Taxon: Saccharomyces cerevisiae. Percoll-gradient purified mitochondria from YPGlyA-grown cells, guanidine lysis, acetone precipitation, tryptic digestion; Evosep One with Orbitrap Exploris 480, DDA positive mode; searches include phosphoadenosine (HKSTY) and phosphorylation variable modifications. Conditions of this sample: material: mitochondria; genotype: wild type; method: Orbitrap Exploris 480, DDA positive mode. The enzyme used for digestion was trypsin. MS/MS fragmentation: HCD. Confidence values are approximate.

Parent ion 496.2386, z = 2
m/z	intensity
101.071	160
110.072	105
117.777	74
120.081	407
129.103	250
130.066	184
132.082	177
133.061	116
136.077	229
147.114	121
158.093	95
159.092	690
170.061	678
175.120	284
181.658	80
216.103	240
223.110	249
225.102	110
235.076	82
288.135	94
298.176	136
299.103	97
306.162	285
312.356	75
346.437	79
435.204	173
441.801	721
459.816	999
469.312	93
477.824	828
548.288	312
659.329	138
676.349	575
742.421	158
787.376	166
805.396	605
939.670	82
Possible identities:
1) WEQIEMR | very high, 99%
Modified residues: none
Calculated monoisotopic mass: 990.4593 Da
Precursor mass error: +3.4 ppm
Explained intensity: 36%
Protein match: Mitochondrial COX1 translation regulator PET309 (PET309, P32522)
Precursor neutral mass: 990.463 Da
Ion assignments: [(101.071, "imm. Q"), (158.093, "y1-NH3"), (159.092, "imm. W"), (175.120, "y1"), (288.135, "a2"), (306.162, "y2"), (435.204, "y3"), (548.288, "y4"), (659.329, "y5-NH3"), (676.349, "y5"), (787.376, "y6-H2O"), (805.396, "y6")]